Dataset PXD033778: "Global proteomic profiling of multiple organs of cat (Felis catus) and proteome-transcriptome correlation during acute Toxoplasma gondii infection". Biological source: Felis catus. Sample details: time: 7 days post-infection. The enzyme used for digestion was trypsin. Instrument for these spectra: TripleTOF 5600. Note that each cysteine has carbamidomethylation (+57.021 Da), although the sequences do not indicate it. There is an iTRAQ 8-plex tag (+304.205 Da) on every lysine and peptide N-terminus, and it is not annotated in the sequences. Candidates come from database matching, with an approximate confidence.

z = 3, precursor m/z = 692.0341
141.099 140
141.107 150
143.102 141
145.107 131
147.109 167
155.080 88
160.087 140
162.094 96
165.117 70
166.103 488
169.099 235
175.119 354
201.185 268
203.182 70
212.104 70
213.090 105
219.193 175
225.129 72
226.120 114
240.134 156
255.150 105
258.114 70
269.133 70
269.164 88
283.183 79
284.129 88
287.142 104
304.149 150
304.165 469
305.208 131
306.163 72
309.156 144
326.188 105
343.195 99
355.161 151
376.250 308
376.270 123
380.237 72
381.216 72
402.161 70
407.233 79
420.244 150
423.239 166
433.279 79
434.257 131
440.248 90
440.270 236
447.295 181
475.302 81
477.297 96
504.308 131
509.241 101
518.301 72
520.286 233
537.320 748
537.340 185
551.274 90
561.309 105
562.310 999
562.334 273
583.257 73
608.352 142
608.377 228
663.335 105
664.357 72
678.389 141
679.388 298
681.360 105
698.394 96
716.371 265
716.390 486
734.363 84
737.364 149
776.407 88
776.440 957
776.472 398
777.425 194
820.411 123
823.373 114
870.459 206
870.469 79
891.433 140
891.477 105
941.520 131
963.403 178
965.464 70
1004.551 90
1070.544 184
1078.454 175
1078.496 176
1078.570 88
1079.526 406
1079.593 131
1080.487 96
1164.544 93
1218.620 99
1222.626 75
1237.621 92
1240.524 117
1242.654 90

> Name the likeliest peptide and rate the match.
AADPGPGAELDPAAPPPAR
Estimated confidence: near certain, 99%

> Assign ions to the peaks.
y1 175.119 | y4 440.270 | y5 537.320 | y5^2 269.164 | y6 608.352 | y7 679.388 | y8 776.440 | y9 891.477 | y10 1004.551 | b1 376.250 | b2 447.295 | b3 562.310 | b5 716.390 | b7 870.459 | b9 1070.544 | y3-NH3 326.188 | y4-NH3 423.239 | y5-NH3 520.286 | internal GPG 212.104 | internal PGA 226.120 | internal PAA 240.134 | internal PGPG 309.156 | internal PGAE 355.161

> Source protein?
Protein phosphatase 1 regulatory subunit (PPP1R12C, A0ABI8AR77), residues 73 to 91.